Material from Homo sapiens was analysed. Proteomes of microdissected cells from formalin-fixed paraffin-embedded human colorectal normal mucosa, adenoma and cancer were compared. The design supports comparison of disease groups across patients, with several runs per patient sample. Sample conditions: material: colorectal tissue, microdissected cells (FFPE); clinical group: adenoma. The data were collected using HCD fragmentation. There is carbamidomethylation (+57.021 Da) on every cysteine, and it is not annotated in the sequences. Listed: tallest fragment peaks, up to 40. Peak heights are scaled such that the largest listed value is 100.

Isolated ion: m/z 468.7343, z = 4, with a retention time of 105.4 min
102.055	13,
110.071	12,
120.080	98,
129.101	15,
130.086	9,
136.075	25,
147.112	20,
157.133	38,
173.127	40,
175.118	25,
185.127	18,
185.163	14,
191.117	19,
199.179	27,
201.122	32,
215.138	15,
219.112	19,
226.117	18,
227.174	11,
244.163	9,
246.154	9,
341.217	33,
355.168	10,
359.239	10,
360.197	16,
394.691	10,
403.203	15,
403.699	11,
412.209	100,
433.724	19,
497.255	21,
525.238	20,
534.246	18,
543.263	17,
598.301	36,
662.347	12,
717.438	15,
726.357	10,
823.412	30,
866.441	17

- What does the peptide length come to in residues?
  Residues: 17.

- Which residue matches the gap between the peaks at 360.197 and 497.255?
  That is a gap of 137.058, so it matches histidine (H) (residue mass 137.059).

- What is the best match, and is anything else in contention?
  LLSSGFSLEDPQTHANR (0.99)

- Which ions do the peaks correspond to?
  175.118 y1; 360.197 y3; 497.255 y4; 598.301 y5; 726.357 y6; 823.412 y7; 412.209 y7++; 534.246 y9++; 227.174 b2; 355.168 y6-NH3++; 403.203 y7-H2O++; 403.699 y7-NH3++; 525.238 y9-H2O++; 199.179 a2; 173.127 internal-LS-CO; 201.122 internal-LS; 226.117 internal-PQ; 102.055 E immonium; 110.071 H immonium; 120.080 F immonium

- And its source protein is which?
  Heat shock protein HSP 90-alpha (HSP90AA1, P07900), residues 671 to 687.

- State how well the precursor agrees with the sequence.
  Taking 468.7366 as the calculated m/z, the error equals -4.9 ppm.